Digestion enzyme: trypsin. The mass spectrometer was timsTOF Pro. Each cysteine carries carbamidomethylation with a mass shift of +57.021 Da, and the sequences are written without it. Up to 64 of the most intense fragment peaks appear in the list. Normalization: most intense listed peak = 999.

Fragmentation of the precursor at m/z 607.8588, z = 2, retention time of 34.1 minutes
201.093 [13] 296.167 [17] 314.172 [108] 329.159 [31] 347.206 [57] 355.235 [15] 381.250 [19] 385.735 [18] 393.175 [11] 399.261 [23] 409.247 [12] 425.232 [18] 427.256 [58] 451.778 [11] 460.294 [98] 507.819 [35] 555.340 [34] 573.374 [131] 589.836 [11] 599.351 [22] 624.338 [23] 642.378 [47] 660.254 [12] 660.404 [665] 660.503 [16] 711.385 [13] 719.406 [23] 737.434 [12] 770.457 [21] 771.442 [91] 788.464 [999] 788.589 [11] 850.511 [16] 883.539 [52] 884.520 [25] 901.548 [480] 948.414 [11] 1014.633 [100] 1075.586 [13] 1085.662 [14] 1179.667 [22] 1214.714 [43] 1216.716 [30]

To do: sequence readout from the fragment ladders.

The neutral mass calculated from the precursor m/z 607.8588 and charge 2+ is 1213.703 Da.

Series: y; read from: C-terminus; start: water plus a proton (19.018):
y? 347.206: +328.188 = residues not identified by this step
y? 460.294: +113.088 = L/I
y? 573.374: +113.080 = L/I
y? 660.404: +87.030 = S
y? 788.464: +128.060 = Q
y? 901.548: +113.084 = L/I
y? 1014.633: +113.085 = L/I
y? 1085.662: +71.029 = A
Gap between the last y ion and the whole peptide (MH+): 129.05 = E

b series, reading in from the N-terminus, initial value a proton (1.007):
b? 314.172: +313.165 = residues not identified by this step
b? 427.256: +113.084 = L/I

Putting the steps together: EALLQSLL[328.188]. This is not a full sequence. Mass does not tell L from I, so L stands for either.

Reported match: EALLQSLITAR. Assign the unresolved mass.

328.188: TAR, 328.186 by calculation
Its calculated mass is 1213.703 Da, and the precursor gives 1213.703.

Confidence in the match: 0.99
Labelled peaks: 314.172 [b3], 347.206 [y3], 355.235 [internal LLQ], 385.735 [y7-H2O^2], 399.261 [a4], 409.247 [b4-H2O], 427.256 [b4], 460.294 [y4], 507.819 [y9^2], 573.374 [y5], 599.351 [prec-NH3^2], 624.338 [b6-H2O], 660.404 [y6], 770.457 [y7-H2O], 771.442 [y7-NH3], 788.464 [y7], 850.511 [b8-H2O], 883.539 [y8-H2O], 884.520 [y8-NH3], 901.548 [y8], 1014.633 [y9], 1085.662 [y10], 1214.714 [prec]